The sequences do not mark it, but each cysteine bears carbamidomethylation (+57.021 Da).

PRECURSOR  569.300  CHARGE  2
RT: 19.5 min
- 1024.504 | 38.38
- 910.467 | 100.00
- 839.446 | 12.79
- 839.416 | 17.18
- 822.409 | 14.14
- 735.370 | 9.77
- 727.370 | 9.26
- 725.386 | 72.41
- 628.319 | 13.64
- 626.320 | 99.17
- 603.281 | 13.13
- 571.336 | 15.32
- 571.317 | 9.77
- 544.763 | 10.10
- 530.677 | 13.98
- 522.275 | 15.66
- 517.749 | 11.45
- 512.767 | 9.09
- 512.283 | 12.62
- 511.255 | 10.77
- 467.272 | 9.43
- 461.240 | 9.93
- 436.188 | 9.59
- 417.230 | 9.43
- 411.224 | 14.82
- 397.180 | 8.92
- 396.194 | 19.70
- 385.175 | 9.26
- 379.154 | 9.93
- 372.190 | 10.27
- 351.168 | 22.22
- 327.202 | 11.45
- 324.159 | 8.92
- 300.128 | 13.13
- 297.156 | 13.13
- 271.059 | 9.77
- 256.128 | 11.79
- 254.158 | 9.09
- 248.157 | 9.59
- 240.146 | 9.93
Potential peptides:
#1 LNANVSQYTK - almost certain
Modified residues: none
Formula: C49H80N14O17
Share of listed intensity explained: 60%
From protein: ABC transporter, periplasmic substrate-binding protein (BruAb2_0510, Q578K5)
Position in protein: 196-205
Measured neutral mass: 1136.585 Da
Peak annotations:
- 1024.504 | 38.38 y9
- 910.467 | 100.00 y8
- 839.446 | 12.79 ?
- 839.416 | 17.18 y7
- 822.409 | 14.14 y7-NH3
- 735.370 | 9.77 ?
- 727.370 | 9.26 b7
- 725.386 | 72.41 y6
- 628.319 | 13.64 ?
- 626.320 | 99.17 y5
- 603.281 | 13.13 ?
- 571.336 | 15.32 ?
- 571.317 | 9.77 ?
- 544.763 | 10.10 ?
- 530.677 | 13.98 ?
- 522.275 | 15.66 ?
- 517.749 | 11.45 ?
- 512.767 | 9.09 y9 2+
- 512.283 | 12.62 b5
- 511.255 | 10.77 ?
- 467.272 | 9.43 ?
- 461.240 | 9.93 ?
- 436.188 | 9.59 ?
- 417.230 | 9.43 ?
- 411.224 | 14.82 y3
- 397.180 | 8.92 ?
- 396.194 | 19.70 b4-NH3
- 385.175 | 9.26 ?
- 379.154 | 9.93 ?
- 372.190 | 10.27 internal ANVS
- 351.168 | 22.22 ?
- 327.202 | 11.45 ?
- 324.159 | 8.92 ?
- 300.128 | 13.13 internal NAN
- 297.156 | 13.13 ?
- 271.059 | 9.77 ?
- 256.128 | 11.79 ?
- 254.158 | 9.09 ?
- 248.157 | 9.59 y2
- 240.146 | 9.93 ?

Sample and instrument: Derived from Brucella abortus. Sample conditions: material: cell lysate; extract: Strep-tag affinity pull-down of MpcA (MagStrep XT beads). enzyme=trypsin. Data acquired on timsTOF Pro.